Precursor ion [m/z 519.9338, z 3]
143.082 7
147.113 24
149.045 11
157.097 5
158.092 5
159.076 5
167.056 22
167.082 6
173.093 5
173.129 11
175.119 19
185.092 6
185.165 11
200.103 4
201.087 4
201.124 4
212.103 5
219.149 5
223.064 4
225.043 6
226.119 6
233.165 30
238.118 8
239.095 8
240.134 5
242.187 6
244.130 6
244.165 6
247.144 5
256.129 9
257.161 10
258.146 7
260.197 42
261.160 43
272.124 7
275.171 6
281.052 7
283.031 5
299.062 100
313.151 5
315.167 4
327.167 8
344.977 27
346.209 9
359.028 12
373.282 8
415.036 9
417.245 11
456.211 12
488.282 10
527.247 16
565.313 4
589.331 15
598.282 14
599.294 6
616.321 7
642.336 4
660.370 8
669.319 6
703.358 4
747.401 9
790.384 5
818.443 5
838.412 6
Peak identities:
  143.082 b2
  147.113 y1
  226.119 internal ATA-H2O
  238.118 internal APS-H2O
  240.134 b3
  244.130 internal ATA
  256.129 internal APS
  257.161 y2-H2O
  258.146 y2-NH3
  272.124 internal AAE
  275.171 y2
  315.167 internal ATAA
  327.167 b4
  346.209 y3
  417.245 y4
  456.211 internal PSAAE
  488.282 y5
  527.247 internal PSAAEA
  589.331 y6
  598.282 b7
  616.321 y14 2+
  660.370 y7
  669.319 b8
  747.401 y8
  818.443 y9
Likeliest peptide: AAPSAAEAAASATAAAQK
Certainty: 98%
Chemical formula: C64H108N20O25; Monoisotopic mass: 1556.7794 Da; Precursor error: +0.1 ppm; Explained intensity: 32%; Bonds covered: 14 of 17; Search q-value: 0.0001; From protein: Coatomer subunit gamma (MMYC01_200801, A0A175WG01); Residues: 635-652; Protein's organism: Madurella mycetomatis; Residues whose order the peaks leave open: A5-E7

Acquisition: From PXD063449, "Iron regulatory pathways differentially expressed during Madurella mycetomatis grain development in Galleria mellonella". Biological source: Madurella mycetomatis. Madurella mycetomatis grain formation was studied in a Galleria mellonella larval infection model by transcriptomics. Conditions of this sample: strain: MM55; material: mycelia; treatment: iron limitation; time: 7 days; medium: iron-deplete yeast nitrogen base with glucose and glutamine, pH 6.5; extract: SDS lysate, FASP tryptic digest. The enzyme used for digestion was trypsin. Instrument and fragmentation method: Q Exactive, HCD.